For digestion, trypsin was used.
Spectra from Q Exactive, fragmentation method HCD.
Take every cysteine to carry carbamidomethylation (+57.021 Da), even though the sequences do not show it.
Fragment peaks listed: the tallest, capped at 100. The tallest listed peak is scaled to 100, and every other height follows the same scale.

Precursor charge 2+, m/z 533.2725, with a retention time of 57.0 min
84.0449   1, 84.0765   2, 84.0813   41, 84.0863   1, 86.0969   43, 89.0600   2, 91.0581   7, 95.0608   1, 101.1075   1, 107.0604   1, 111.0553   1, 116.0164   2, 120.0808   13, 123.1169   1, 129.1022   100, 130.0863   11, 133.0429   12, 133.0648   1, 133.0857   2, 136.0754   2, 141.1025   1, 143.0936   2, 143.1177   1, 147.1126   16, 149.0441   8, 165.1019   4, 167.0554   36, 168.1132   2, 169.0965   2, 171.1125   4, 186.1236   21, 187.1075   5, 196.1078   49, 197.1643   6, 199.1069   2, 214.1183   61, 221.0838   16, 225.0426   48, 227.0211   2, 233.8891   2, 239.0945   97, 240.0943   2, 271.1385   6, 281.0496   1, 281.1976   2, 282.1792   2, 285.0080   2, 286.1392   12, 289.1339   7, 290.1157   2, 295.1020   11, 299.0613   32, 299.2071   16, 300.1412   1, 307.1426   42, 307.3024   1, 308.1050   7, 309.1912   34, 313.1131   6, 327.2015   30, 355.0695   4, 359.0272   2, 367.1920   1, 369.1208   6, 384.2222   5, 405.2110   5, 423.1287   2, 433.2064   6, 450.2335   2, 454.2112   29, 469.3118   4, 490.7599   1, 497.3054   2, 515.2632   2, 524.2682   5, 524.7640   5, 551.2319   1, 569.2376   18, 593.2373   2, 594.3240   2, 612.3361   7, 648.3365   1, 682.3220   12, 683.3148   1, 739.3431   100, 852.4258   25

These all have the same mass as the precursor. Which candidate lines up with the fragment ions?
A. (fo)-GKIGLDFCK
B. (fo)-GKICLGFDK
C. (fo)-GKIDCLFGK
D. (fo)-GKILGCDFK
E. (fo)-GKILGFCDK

The answer is A. Matches (b and y ions) = 13 for A, 6 for B, 6 for C, 8 for D and 8 for E.

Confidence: highly likely
Explained peaks:
m/z 84.0813: immonium K-NH3
m/z 86.0969: immonium L/I
m/z 101.1075: immonium K
m/z 120.0808: immonium F
m/z 129.1022: y1-H2O
m/z 130.0863: y1-NH3
m/z 133.0429: immonium C(cam)
m/z 143.1177: internal-IG-CO
m/z 147.1126: y1
m/z 171.1125: internal-IG
m/z 186.1236: a2
m/z 196.1078: b2-H2O
m/z 214.1183: b2
m/z 286.1392: internal-GLD
m/z 289.1339: y2-H2O
m/z 290.1157: y2-NH3
m/z 299.2071: a3
m/z 307.1426: y2
m/z 308.1050: internal-FC
m/z 309.1912: b3-H2O
m/z 327.2015: b3
m/z 384.2222: b4
m/z 433.2064: internal-GLDF
m/z 454.2112: y3
m/z 469.3118: a5
m/z 490.7599: y8^2
m/z 497.3054: b5
m/z 524.2682: parent-H2O^2
m/z 524.7640: parent-NH3^2
m/z 551.2319: y4-H2O
m/z 569.2376: y4
m/z 594.3240: b6-H2O
m/z 612.3361: b6
m/z 682.3220: y5
m/z 739.3431: y6
m/z 852.4258: y7